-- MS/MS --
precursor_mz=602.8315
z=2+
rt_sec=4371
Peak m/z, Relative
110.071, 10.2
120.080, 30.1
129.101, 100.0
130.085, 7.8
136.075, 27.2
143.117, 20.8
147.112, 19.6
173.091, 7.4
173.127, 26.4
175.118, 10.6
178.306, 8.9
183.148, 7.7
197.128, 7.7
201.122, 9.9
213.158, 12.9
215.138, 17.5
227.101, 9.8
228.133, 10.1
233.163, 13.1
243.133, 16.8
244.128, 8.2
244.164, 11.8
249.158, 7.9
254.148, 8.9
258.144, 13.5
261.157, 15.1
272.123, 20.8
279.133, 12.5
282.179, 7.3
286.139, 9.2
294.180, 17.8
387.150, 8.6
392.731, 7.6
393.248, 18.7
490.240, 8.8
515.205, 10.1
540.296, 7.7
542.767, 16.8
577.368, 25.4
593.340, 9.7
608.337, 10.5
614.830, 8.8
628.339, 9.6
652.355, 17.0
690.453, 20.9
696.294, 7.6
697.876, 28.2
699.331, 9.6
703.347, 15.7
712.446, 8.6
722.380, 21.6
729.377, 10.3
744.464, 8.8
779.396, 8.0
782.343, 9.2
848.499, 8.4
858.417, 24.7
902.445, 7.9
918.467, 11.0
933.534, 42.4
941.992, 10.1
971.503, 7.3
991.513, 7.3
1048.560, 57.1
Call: [Carbamidomethyl]-VDDQIAIVFK (prob. 80%) or something unlisted (prob. 20%)
Peak labels:
120.08: F immonium
129.10: a1
130.09: y1-NH3
147.11: y1
213.16: int IV
244.13: a2
272.12: b2
294.18: y2
387.15: b3
393.25: y3
515.21: b4
577.37: y5
690.45: y6
699.33: b6
933.53: y8
1048.56: y9

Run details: Source organism: Homo sapiens. Proteins were subjected to digestion with trypsin. MS instrument: Orbitrap Fusion Lumos | fragmentation: HCD.